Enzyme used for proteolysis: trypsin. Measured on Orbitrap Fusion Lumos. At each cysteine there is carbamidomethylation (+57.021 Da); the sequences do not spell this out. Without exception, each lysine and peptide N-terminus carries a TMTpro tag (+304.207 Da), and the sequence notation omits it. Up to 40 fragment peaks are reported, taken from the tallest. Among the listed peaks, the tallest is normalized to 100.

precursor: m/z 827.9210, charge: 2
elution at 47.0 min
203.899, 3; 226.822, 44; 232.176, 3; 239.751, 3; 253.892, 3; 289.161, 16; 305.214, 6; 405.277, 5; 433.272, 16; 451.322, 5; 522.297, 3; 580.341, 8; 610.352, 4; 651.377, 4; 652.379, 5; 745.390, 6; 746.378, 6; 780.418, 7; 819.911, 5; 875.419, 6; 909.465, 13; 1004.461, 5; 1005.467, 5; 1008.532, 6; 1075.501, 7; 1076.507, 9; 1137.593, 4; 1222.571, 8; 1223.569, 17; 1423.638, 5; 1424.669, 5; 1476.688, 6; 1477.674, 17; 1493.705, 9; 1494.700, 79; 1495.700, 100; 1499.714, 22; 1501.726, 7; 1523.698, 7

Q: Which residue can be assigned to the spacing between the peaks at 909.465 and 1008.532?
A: Spacing 99.067 -> valine (V), residue mass 99.068.

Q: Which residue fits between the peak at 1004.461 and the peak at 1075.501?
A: Gap: 71.040 | Match: alanine (A) | Residue mass: 71.037

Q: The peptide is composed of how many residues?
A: The peptide has 11 residues.

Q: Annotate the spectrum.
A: 289.161 = y2+; 305.214 = intact tag; 405.277 = a1+; 433.272 = b1+; 580.341 = b2+; 651.377 = b3+; 746.378 = y6+; 780.418 = b4+; 875.419 = y7+; 909.465 = b5+; 1004.461 = y8+; 1005.467 = y8+ isotope; 1008.532 = b6+; 1075.501 = y9+; 1222.571 = y10+

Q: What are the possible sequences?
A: QFAEEVQTENR (confidence 0.99)

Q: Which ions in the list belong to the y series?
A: y2, y6, y7, y8, y9 and y10.

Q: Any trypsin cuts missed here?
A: Missed cleavages: none.

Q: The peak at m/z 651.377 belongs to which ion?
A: m/z 651.377: b3+, the first 3 residues (QFA), charge 1+.